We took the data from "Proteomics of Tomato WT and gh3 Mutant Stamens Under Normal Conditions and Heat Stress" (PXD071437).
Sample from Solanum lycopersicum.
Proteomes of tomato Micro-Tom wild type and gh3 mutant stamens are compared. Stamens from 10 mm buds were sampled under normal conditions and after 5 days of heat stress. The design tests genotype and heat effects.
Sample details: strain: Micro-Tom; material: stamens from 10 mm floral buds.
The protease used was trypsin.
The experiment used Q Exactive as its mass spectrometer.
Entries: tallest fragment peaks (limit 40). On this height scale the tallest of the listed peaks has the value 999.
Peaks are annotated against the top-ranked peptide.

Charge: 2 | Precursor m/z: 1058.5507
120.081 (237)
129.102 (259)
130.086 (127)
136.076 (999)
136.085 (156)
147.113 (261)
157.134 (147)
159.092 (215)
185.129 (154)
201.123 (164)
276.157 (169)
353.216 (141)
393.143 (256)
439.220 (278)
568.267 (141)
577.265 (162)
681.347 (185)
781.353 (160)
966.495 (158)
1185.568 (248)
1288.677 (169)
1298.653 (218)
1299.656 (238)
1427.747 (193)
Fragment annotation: 136.076 -> imm Y, 439.220 -> y3, 147.113 -> y1, 129.102 -> y1-H2O, 393.143 -> int. YND, 1185.568 -> y9, 1299.656 -> y10 13C, 120.081 -> imm F, 1298.653 -> y10, 681.347 -> y5, 276.157 -> y2, 1288.677 -> b11, 577.265 -> b5, 966.495 -> y15(2+), 185.129 -> b2, 157.134 -> a2, 568.267 -> y4, 130.086 -> y1-NH3
Likeliest peptide: ALYNDLKLEEVFLEYEK, firm
PTMs: none
Formula: C99H150N20O31
Precursor error: +4.4 ppm
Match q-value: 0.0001
Order taken from the database: A1-L2, Y3-D5, L6-K7, E9-V11